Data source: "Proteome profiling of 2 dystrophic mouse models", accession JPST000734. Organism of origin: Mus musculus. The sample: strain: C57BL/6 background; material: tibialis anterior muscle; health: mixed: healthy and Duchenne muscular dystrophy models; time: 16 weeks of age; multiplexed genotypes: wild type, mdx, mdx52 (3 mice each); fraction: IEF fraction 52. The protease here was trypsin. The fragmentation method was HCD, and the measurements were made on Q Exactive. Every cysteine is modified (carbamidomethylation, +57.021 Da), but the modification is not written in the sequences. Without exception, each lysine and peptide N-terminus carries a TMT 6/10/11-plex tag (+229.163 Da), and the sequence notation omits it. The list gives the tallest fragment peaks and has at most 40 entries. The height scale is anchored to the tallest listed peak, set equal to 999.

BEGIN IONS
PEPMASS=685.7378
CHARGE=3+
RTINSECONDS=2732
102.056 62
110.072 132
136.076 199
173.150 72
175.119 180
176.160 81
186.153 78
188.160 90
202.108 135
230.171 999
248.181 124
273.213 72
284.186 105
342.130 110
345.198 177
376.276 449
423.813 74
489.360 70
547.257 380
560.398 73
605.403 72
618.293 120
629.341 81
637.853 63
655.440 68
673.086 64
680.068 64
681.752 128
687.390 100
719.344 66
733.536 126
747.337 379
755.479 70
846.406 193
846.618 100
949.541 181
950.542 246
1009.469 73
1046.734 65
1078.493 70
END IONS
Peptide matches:
1. DSDAEVYSIIKK (very high, 99%)
Elemental formula: C84[13C]12H158N17[15N]3O28
Calculated mass: 2054.1868 Da
Mass error: +2.3 ppm
Intensity explained: 61%
Bond coverage: 9 of 11
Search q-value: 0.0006
Neutral mass: 2054.192 Da
Ions assigned: immonium E 102.056, immonium Y 136.076, whole tag 230.171, b1+ 345.198, y1+ 376.276, y3++ 423.813, b3+ 547.257, y6++ 605.403, b4+ 618.293, precursor-NH3+++ 680.068, a5+ 719.344, y2+ 733.536, b5+ 747.337, b6+ 846.406, y3+ 846.618, b7+ 1009.469, y5+ 1046.734, b8-H2O+ 1078.493